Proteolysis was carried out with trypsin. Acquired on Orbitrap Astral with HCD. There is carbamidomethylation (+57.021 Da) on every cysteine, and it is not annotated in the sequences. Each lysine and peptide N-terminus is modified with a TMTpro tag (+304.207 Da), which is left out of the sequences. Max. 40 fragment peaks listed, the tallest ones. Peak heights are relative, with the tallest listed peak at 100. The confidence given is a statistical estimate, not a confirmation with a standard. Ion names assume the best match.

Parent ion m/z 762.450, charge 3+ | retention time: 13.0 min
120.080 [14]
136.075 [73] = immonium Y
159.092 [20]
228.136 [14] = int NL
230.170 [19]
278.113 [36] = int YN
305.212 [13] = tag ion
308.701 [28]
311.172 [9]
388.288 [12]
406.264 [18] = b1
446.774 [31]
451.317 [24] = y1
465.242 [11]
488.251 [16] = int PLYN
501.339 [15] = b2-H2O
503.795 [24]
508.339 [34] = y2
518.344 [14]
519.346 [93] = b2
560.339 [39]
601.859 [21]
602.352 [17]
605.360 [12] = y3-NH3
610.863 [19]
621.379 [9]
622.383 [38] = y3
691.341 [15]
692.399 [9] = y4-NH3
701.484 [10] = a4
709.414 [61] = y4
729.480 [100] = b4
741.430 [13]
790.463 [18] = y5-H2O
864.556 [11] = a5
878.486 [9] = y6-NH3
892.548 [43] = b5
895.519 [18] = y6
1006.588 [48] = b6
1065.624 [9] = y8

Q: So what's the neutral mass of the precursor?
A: In daltons, 2284.328, from (m/z − 1.00728) × 3.

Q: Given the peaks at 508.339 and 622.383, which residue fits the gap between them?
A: The spacing of 114.044 matches asparagine (N), whose residue mass is 114.043.

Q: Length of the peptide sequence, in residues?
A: Peptide length = 16 residues.

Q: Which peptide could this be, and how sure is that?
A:
#1 TIPLYNLTGLSVSNGK | 99%

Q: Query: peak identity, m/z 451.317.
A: The peak at m/z 451.317 is assigned to y1, which represents the last residue (K), charge 1+.